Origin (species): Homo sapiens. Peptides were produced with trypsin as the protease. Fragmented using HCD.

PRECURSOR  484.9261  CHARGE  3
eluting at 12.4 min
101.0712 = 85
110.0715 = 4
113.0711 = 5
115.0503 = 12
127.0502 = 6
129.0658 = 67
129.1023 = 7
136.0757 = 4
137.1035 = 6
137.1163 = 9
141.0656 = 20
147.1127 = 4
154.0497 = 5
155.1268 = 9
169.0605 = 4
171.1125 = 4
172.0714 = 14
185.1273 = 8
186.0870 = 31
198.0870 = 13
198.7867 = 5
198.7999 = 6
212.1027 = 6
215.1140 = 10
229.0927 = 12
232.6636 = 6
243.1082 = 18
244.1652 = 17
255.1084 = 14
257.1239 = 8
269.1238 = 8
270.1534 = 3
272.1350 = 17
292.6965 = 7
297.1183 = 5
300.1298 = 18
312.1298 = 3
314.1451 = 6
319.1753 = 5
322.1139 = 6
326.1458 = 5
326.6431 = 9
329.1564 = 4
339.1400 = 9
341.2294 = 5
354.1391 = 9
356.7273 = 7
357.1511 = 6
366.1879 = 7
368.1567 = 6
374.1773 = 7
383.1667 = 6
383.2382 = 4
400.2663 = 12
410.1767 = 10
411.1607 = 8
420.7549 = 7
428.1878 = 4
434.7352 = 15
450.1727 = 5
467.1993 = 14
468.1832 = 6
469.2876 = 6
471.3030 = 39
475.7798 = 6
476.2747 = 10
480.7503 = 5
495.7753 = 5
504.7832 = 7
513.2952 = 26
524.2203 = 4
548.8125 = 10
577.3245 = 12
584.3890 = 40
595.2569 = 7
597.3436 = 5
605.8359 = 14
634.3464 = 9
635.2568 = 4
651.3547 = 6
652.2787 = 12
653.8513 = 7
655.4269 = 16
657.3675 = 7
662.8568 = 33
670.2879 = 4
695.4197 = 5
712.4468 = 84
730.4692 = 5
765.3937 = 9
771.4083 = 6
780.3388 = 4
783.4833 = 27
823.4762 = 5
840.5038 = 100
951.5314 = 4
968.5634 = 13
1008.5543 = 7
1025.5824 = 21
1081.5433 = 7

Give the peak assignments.
147.1127 is y1 +K, 244.1652 is y2 +P, 400.2663 is y3 +R, 471.3030 is y4 +A, 584.3890 is y5 +L, 292.6965 is y5²⁺, 655.4269 is y6 +A, 712.4468 is y7 +G, 356.7273 is y7²⁺, 783.4833 is y8 +A, 840.5038 is y9 +G, 420.7549 is y9²⁺, 968.5634 is y10 +Q, 1025.5824 is y11 +G, 513.2952 is y11²⁺, 548.8125 is y12²⁺ +A, 577.3245 is y13²⁺ +G, 605.8359 is y14²⁺ +G, 634.3464 is y15²⁺ +G, 662.8568 is y16²⁺ +G, 129.0658 is b2 +GA, 186.0870 is b3 +G, 243.1082 is b4 +G, 300.1298 is b5 +G, 357.1511 is b6 +G, 428.1878 is b7 +A, 670.2879 is b10 +GQG, 129.1023 is y1-H2O, 383.2382 is y3-NH3, 695.4197 is y7-NH3, 823.4762 is y9-NH3, 951.5314 is y10-NH3, 476.2747 is y10-NH3²⁺, 1008.5543 is y11-NH3, 504.7832 is y11-NH3²⁺, 339.1400 is b6-H2O, 410.1767 is b7-H2O, 467.1993 is b8-H2O, 595.2569 is b9-H2O, 652.2787 is b10-H2O, 780.3388 is b12-H2O, 101.0712 is a2, 215.1140 is a4, 272.1350 is a5, 329.1564 is a6, 115.0503 is internal GG, 172.0714 is internal GGG, 185.1273 is internal AL, 229.0927 is internal GGGG, 257.1239 is internal AGQ, 314.1451 is internal GAGQ, 341.2294 is internal LAR

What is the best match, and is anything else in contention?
{"GAGGGGAGQGAGALARPK": 0.99}